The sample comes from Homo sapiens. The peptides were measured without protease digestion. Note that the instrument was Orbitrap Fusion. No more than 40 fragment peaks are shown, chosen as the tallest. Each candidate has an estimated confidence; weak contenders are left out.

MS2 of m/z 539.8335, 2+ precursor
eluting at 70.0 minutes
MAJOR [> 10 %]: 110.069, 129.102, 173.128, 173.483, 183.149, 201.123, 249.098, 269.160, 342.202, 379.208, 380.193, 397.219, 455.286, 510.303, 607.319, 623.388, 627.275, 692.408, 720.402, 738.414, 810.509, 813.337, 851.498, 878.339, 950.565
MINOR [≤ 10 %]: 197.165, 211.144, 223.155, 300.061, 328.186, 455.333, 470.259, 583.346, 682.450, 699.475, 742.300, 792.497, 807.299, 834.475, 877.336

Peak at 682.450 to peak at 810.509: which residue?
Spacing 128.059 -> glutamine (Q), residue mass 128.059.

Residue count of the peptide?
It has 9 residues.

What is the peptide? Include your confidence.
KVLDILQHI
ID confidence: very high

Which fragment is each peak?
269.160 (y2); 397.219 (y3); 510.303 (y4); 623.388 (y5); 738.414 (y6); 851.498 (y7); 950.565 (y8); 682.450 (b6); 810.509 (b7); 379.208 (y3-H2O); 380.193 (y3-NH3); 720.402 (y6-H2O); 834.475 (y7-NH3); 211.144 (b2-NH3); 792.497 (b7-H2O); 328.186 (int(VLD)); 342.202 (int(LDI)); 455.286 (int(LDIL)); 470.259 (int(DILQ)); 110.069 (H immonium)

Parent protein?
F-box only protein 21 (FBXO21, O94952), residues 449 to 457.

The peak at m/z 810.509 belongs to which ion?
You are looking at b7 at m/z 810.509, which corresponds to the first 7 residues (KVLDILQ), charge 1+.